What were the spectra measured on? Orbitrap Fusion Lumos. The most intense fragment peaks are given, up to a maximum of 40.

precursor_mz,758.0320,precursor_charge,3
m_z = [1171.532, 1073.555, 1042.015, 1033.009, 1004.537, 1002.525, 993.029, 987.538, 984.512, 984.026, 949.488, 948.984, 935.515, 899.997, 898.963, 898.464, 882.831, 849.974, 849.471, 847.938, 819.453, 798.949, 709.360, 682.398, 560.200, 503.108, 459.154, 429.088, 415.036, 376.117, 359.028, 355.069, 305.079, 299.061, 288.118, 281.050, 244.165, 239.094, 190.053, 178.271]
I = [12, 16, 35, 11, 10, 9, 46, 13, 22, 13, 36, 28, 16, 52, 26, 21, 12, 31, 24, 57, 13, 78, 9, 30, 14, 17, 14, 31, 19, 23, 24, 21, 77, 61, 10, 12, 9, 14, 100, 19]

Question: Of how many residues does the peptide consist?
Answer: Residue count: 20.

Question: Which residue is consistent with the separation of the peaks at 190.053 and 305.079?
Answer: They sit 115.026 apart, and that matches aspartate (D) (residue mass 115.027).

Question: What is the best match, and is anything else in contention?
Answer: (ac)-M(ox)DATTPLLTVANS(ph)HPARNPK (99%)

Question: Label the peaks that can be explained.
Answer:
244.17  y_2
682.40  y_6
819.45  y_7
1171.53  y_10
847.94  y_15++
898.46  y_16++
948.98  y_17++
984.51  y_18++
1042.02  y_19++
190.05  b_1
305.08  b_2
376.12  b_3
1002.53  y_9-H3PO4
1073.56  y_10-H3PO4
798.95  y_15-H3PO4++
849.47  y_16-H3PO4++
900.00  y_17-H3PO4++
935.52  y_18-H3PO4++
993.03  y_19-H3PO4++
1033.01  y_19-H2O++
459.15  b_4-H2O
560.20  b_5-H2O
288.12  int(DAT)
849.97  y_16-H3PO4++ isotope
898.96  y_16++ isotope
949.49  y_17++ isotope

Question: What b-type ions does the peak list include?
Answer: b1, b2 and b3.

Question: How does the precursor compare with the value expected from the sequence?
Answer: The theoretical value, m/z 758.0312, yields a relative error of +1.0 ppm.

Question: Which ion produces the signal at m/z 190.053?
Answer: At m/z 190.053: b_1, corresponding to the first residue (M), charge 1+.